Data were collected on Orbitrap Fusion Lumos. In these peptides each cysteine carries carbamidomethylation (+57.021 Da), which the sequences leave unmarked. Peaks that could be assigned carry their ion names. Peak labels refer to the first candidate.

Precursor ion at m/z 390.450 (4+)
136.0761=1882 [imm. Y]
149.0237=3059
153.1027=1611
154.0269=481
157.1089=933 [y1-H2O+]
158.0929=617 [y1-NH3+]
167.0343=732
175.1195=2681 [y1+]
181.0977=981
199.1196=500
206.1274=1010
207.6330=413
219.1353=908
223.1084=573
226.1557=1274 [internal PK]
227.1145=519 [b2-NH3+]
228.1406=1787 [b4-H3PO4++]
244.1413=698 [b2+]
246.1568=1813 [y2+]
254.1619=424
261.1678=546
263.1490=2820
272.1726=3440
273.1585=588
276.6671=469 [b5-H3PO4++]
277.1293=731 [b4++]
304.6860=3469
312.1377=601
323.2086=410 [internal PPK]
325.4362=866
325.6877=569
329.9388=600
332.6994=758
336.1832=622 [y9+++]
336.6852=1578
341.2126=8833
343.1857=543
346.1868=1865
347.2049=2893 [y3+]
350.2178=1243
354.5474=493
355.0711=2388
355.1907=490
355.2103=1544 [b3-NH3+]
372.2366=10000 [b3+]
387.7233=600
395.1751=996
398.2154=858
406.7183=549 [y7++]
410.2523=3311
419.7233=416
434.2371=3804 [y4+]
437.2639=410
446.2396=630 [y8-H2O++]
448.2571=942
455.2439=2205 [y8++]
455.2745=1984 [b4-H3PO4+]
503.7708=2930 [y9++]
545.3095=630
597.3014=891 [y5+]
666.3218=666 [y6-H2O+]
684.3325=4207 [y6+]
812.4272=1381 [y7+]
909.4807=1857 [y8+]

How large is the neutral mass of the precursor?
By the relation M = (m/z − 1.00728) × 4, M is 1557.771 Da.

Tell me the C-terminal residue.
Residue: arginine (R).

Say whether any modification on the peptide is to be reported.
Yes - phosphorylation on T4.

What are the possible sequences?
RSKT[+79.9663]PPKSYSTAR, 95%

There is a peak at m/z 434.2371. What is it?
The peak at m/z 434.2371 is the ion y4+, which here means the last 4 residues (STAR), charge 1+.

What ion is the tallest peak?
m/z 372.2366 is identified as b3+, representing the first 3 residues (RSK), charge 1+.

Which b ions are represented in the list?
b2, b3 and b4.

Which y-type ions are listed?
y1, y2, y3, y4, y5, y6, y7, y8 and y9.